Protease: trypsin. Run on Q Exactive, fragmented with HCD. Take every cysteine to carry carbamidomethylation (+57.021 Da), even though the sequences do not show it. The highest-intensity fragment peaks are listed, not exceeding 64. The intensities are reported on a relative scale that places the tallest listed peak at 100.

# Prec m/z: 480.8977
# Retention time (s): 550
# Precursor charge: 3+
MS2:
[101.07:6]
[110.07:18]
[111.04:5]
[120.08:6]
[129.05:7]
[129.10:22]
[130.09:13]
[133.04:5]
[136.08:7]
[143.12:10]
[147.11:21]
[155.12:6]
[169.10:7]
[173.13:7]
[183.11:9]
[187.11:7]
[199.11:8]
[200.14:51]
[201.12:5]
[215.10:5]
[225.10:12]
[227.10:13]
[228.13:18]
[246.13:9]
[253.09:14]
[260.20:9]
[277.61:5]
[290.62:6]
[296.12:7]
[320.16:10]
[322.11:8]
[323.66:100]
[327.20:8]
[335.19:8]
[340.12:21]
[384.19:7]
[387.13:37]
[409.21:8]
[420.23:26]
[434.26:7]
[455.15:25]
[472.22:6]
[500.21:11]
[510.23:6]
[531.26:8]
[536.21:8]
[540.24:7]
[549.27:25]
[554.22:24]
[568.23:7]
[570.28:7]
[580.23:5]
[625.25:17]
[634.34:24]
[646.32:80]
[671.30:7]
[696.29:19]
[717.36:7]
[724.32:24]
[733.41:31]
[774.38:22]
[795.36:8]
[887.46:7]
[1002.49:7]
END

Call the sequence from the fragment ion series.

Since the precursor at m/z 480.8977 has charge 3+, its neutral mass is 1439.671 Da.

y series, C-terminal residue first, counted from water plus a proton (19.018):
y1 147.11: +128.09 = K
y2 260.20: +113.09 = L/I
y3 420.23: +160.03 = C(+57.02)
y4 549.27: +129.04 = E
y5 646.32: +97.05 = P
y6 717.36: +71.04 = A
y7 774.38: +57.02 = G
y8 887.46: +113.08 = L/I
y9 1002.49: +115.03 = D
Subtract the last y ion from the whole peptide (MH+): 438.19 = an unresolved gap

b ladder, starting at 1.007 for a proton, read from the N-terminus:
b2 215.10: +214.09 = a gap that fits D + V (order open)
b? 554.22: +339.12 = an unresolved gap
b? 724.32: +170.10 = a gap that fits A + V, or G + L/I (order open)
b? 795.36: +71.04 = A

Across the two ladders, b 215.10 to the complement of y 1002.49: 224.10 = a gap that fits H + S (order open)

So far the sequence reads <214.09><224.10>DLGAPECLK, with masses in place of the unread parts. Any L could be I.

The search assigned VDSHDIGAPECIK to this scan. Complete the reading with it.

214.09: VD, 214.095 by calculation
224.10: SH, 224.091 by calculation
The whole peptide comes to 1439.671 Da, against 1439.671 measured.

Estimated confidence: 99%
Fragment matches:
y1: 147.11
y2: 260.20
y3: 420.23
y4: 549.27
y5: 646.32
y5++: 323.66
y6: 717.36
y7: 774.38
y8: 887.46
y9: 1002.49
y10++: 570.28
y12++: 671.30
b2: 215.10
b5: 554.22
b5++: 277.61
b7: 724.32
b8: 795.36
y1-H2O: 129.10
y1-NH3: 130.09
y4-H2O: 531.26
b5-H2O: 536.21
a2: 187.11
internal AP: 169.10
internal PE-CO: 199.11
internal SH: 225.10
internal PE: 227.10
internal HD: 253.09
internal DSH-H2O: 322.11
internal DSH: 340.12
internal PEC: 387.13
internal DSHD: 455.15
internal PECI: 500.21
immonium H: 110.07
immonium C(cam): 133.04